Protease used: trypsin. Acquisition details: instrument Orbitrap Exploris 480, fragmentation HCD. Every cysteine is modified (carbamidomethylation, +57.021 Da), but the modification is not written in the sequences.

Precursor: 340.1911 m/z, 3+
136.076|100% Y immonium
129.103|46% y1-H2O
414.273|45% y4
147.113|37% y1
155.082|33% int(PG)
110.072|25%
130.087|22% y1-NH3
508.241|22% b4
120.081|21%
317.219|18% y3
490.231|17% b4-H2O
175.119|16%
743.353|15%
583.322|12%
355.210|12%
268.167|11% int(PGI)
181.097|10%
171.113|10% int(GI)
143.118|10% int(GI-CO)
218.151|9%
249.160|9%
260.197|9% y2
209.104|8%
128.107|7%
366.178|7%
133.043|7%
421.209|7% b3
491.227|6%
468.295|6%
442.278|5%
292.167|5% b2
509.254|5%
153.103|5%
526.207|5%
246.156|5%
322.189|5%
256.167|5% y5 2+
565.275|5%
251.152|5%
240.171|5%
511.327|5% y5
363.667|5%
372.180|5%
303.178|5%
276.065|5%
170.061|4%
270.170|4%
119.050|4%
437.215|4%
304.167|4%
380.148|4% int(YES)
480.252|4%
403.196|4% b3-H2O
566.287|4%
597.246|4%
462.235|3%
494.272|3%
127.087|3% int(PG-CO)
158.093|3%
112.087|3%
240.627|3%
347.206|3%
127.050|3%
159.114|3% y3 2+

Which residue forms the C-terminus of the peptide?
Lysine, i.e. K.

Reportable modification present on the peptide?
No modifications to list.

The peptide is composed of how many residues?
The peptide has 9 residues.

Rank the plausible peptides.
  KYESPPGIK [0.99]
Looks chimeric with: LYCDIHAK, charge 3, m/z 340.50; its peaks: 218.151: y2, 355.210: y3, 468.295: y4, 583.322: y5, 743.353: y6